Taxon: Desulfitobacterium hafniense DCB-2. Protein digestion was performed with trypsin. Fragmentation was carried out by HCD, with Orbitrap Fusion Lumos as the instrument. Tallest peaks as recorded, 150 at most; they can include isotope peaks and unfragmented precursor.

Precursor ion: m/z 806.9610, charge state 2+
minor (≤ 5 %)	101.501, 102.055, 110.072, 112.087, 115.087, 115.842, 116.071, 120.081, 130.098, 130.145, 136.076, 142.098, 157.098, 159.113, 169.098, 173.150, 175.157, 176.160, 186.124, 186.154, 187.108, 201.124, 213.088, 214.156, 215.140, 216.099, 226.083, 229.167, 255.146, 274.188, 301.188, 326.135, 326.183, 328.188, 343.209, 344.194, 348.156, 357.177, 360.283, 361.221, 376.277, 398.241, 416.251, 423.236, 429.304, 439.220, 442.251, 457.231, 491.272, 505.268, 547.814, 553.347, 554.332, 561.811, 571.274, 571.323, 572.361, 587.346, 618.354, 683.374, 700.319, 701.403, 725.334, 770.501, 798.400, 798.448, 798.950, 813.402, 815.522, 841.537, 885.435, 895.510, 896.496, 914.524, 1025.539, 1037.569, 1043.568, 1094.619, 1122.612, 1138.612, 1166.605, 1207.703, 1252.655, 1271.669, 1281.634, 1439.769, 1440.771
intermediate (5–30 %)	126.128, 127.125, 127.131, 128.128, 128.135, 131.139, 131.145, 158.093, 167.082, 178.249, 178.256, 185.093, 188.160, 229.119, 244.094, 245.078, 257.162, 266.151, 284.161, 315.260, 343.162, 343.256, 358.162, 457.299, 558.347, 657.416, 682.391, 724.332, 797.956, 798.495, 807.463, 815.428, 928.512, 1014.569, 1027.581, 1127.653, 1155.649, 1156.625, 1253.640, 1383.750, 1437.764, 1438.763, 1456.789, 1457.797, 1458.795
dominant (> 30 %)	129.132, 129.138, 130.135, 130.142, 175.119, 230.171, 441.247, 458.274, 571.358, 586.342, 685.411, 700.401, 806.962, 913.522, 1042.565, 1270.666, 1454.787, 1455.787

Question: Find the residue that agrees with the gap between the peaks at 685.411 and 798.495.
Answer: The match is leucine or isoleucine (L/I): gap 113.084, residue mass 113.084.

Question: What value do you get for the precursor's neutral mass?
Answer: By the relation M = (m/z − 1.00728) × 2, M is 1611.907 Da.

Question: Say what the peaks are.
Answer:
102.055 → Imm-E
112.087 → Imm-R-NH3
126.128 → tag reporter
127.125 → tag reporter
127.131 → tag reporter
128.128 → tag reporter
128.135 → tag reporter
129.132 → tag reporter
129.138 → tag reporter
130.135 → tag reporter
130.142 → tag reporter
130.145 → tag reporter
131.139 → tag reporter
131.145 → tag reporter
157.098 → int. PS-CO
158.093 → y1-NH3
159.113 → int. SV-CO
167.082 → int. PS-H2O
169.098 → int. SV-H2O
175.119 → y1
185.093 → int. PS
187.108 → int. SV
201.124 → int. EV-CO
216.099 → int. NE-CO
226.083 → int. NE-H2O
229.119 → int. EV
230.171 → cleaved tag
244.094 → int. NE
245.078 → int. DE
257.162 → y2-NH3
266.151 → int. PSV-H2O
274.188 → y2
284.161 → int. PSV
315.260 → a1
328.188 → int. VLD
343.162 → int. NEV
343.209 → y3-H2O
343.256 → b1
344.194 → y3-NH3
358.162 → int. LDE
361.221 → y3
429.304 → a2
441.247 → y4-NH3
442.251 → y4-NH3 isotope
457.231 → int. EVLD
457.299 → b2
458.274 → y4
553.347 → y5-H2O
554.332 → y5-NH3
558.347 → a3
571.358 → y5
572.361 → y5 isotope
586.342 → b3
587.346 → b3 isotope
657.416 → a4
682.391 → y6-H2O
683.374 → y6-NH3
685.411 → b4
700.401 → y6
701.403 → y6 isotope
770.501 → a5
797.956 → p-H2O++
798.400 → y7-NH3
798.448 → p-NH3++
798.495 → b5
798.950 → p-NH3++ isotope
806.962 → p++
807.463 → p++ isotope
815.428 → y7
895.510 → b6-H2O
896.496 → b6-NH3
913.522 → b6
914.524 → b6 isotope
928.512 → y8
1014.569 → a7
1025.539 → b7-NH3
1027.581 → y9
1042.565 → b7
1043.568 → b7 isotope
1127.653 → a8
1155.649 → b8
1156.625 → y10
1252.655 → y11-H2O
1253.640 → y11-NH3
1270.666 → y11
1271.669 → y11 isotope

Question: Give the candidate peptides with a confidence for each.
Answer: [TMT6plex]-INEVLDEIPSVR
ID confidence: firm, 99%
Runners-up: n/a

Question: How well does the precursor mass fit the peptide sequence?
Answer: The calculated m/z comes out at 806.9590, for an error of +2.5 ppm.

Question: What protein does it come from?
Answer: Acetyl-CoA carboxylase, biotin carboxyl carrier protein (Dhaf_3508, B8FQ65), residues 317 to 328.